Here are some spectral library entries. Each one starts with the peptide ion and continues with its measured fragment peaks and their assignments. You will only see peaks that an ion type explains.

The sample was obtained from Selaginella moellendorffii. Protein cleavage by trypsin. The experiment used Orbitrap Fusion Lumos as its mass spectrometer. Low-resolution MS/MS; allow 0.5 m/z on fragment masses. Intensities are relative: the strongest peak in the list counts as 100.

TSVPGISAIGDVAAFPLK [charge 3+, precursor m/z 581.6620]
998.71 (18) = b11
918.73 (27) = y9+i
917.70 (49) = y9
860.68 (20) = y8
799.38 (20) = b17²⁺
778.33 (22) = y16²⁺
745.61 (11) = y7
728.82 (100) = y15²⁺
714.51 (12) = b8+i
713.55 (33) = b8
694.29 (41) = b15²⁺
685.25 (34) = b15-H2O²⁺
647.60 (27) = y6+i
646.57 (88) = y6
620.70 (65) = b14²⁺
614.53 (12) = a7
611.62 (26) = b14-H2O²⁺
595.10 (12) = y12²⁺
575.50 (52) = y5
556.47 (20) = b6+i
555.46 (62) = b6
549.60 (47) = b12²⁺
540.58 (15) = b12-H2O²⁺
505.43 (27) = y4+i
504.47 (91) = y4
414.10 (20) = b9²⁺
358.35 (13) = y3+i
357.34 (55) = y3
Assignment confidence: firm, 99%